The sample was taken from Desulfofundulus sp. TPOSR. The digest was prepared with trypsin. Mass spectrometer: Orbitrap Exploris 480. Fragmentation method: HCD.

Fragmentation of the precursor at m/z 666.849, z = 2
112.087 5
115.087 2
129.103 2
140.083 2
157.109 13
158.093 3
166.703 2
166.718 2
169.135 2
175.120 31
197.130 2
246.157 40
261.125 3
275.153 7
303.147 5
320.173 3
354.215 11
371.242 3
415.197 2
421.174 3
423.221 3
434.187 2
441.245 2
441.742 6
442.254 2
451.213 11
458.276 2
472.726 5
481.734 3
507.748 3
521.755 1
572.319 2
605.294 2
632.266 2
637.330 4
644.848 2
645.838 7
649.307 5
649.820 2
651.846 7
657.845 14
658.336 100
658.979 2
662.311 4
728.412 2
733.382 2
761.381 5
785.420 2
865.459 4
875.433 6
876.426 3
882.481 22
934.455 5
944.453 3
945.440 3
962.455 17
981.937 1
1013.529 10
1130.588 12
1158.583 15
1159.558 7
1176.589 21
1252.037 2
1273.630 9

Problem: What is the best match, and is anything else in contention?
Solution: {"RYMPGGVNSPVR": 0.99}

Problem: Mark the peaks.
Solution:
ion	m/z
prec-NH3(2+)	658.34
y(1)	175.12
y(9)	882.48
y(11)	1176.59
b(9)	962.46
b(11)	1158.58
prec-H2O(2+)	657.85
y(1)-H2O	157.11
a(11)	1130.59
y(3)-NH3	354.22
b(3)	451.21
y(10)	1013.53
y(11)-NH3	1159.56
b(8)	875.43
y(9)(2+)	441.74
immonium R-NH3	112.09
b(2)-NH3	303.15
b(9)-H2O(2+)	472.73
b(7)	761.38
b(6)	662.31
y(9)-NH3	865.46
a(3)	423.22
b(9)(2+)	481.73
b(9)-NH3	945.44
y(1)-NH3	158.09
b(9)-H2O	944.45
b(2)	320.17
y(3)	371.24
y(4)-NH3	441.25
int PV	197.13
y(8)	785.42
y(4)	458.28
a(7)	733.38
b(5)	605.29
b(3)-NH3	434.19
y(5)	572.32
y(7)	728.41
int PV-CO	169.14
b(10)-NH3(2+)	521.76